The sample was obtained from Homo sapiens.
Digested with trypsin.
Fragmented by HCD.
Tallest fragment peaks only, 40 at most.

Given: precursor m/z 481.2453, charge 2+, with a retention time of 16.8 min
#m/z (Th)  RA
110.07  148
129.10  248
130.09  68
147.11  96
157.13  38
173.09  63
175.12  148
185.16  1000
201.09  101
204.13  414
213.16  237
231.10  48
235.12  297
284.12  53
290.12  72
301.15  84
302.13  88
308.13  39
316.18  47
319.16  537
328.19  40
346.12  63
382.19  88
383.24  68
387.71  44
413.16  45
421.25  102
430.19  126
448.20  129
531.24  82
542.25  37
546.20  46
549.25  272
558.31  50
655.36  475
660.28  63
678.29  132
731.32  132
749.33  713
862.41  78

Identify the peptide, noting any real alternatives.
VIAETEN[Deamidated]GK
How sure: confident

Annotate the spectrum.
y1-H2O 129.10 | y1-NH3 130.09 | y1 147.11 | int(AE-CO) 173.09 | a2 185.16 | int(AE) 201.09 | y2 204.13 | b2 213.16 | int(ET) 231.10 | y3-H2O 301.15 | y3-NH3 302.13 | y3 319.16 | int(TEN[Deamidated]) 346.12 | y4-H2O 430.19 | y4 448.20 | y5-H2O 531.24 | y5 549.25 | y6-H2O 660.28 | y6 678.29 | y7-H2O 731.32 | y7 749.33 | y8 862.41

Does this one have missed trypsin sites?
None.

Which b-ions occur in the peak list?
b2.

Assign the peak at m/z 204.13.
The peak at m/z 204.13 is the ion y2, which here means the last 2 residues (GK), charge 1+.